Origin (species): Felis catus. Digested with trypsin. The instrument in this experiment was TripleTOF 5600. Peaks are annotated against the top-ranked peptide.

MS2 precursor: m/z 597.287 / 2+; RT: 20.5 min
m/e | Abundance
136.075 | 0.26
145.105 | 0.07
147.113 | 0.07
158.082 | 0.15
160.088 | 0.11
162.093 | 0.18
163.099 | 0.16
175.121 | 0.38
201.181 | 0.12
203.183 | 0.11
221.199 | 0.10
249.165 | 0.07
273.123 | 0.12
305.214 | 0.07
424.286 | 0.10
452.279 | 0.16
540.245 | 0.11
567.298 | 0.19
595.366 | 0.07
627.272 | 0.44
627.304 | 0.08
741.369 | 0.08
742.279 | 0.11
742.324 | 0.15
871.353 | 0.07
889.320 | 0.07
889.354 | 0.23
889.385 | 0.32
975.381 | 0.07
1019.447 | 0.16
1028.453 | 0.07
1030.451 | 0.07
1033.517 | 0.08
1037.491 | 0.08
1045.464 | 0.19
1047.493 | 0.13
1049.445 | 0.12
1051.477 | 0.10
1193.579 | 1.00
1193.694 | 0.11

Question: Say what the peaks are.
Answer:
175.12  y1 +R
540.25  y4 +SYD
627.27  y5 +S
452.28  b1 +[iTRAQ8plex]-F
567.30  b2 +D
741.37  b4 +SS
1019.45  b6 +YD
273.12  y2-NH3
424.29  a1
136.08  imm(Y)

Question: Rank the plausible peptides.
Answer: [iTRAQ8plex]-FDSSYDR (prob. 0.95)

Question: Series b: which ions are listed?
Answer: b1, b2, b4 and b6.

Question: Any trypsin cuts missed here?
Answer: None were missed.

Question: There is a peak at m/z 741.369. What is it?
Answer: Ion: b4. m/z: 741.369. Corresponds to the first 4 residues (FDSS), charge 1+.